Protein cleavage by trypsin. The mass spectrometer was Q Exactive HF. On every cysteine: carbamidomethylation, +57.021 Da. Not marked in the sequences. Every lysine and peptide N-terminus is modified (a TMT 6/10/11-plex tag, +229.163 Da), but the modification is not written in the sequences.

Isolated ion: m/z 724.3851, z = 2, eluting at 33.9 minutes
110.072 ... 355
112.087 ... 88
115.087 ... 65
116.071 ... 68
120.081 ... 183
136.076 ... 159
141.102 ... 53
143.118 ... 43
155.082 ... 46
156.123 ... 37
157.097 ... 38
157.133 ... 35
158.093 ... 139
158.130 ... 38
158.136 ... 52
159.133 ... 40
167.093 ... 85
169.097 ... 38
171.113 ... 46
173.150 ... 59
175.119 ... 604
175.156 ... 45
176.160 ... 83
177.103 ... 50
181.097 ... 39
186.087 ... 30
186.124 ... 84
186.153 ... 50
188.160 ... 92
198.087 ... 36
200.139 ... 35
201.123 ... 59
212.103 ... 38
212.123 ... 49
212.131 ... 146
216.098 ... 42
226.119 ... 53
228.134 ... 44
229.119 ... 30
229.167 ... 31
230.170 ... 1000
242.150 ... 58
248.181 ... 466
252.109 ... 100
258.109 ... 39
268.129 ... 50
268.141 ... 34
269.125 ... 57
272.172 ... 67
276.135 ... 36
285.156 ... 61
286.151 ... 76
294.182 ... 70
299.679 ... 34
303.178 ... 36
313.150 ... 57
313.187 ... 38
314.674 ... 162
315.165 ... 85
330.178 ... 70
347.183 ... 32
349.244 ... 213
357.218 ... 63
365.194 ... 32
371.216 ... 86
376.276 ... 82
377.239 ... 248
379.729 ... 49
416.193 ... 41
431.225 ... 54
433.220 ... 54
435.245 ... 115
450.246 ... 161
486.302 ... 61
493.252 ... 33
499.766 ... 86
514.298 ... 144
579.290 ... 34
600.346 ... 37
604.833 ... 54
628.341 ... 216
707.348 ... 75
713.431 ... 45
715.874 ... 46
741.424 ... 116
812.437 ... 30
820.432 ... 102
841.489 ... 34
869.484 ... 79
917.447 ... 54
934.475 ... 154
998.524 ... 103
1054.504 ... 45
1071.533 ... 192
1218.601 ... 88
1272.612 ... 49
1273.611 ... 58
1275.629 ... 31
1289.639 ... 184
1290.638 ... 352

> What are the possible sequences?
FHNLQEFQR
ID confidence: almost certain

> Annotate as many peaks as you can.
110.072 H immonium, 112.087 R-17 immonium, 120.081 F immonium, 158.093 y1-17, 175.119 y1, 230.170 tag ion, 286.151 y2-17, 303.178 y2, 349.244 a1, 365.194 internal HNL, 371.216 b4(2+), 377.239 b1, 433.220 y3-17, 435.245 b5(2+), 450.246 y3, 486.302 a2, 493.252 internal HNLQ, 499.766 b6(2+), 514.298 b2, 579.290 y4, 600.346 a3, 628.341 b3, 707.348 y5, 713.431 a4, 715.874 precursor-17(2+), 741.424 b4, 820.432 y6, 841.489 a5, 869.484 b5, 917.447 y7-17, 934.475 y7, 998.524 b6, 1054.504 y8-17, 1071.533 y8

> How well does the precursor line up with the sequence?
Error -1.0 ppm vs. calculated m/z 724.3858.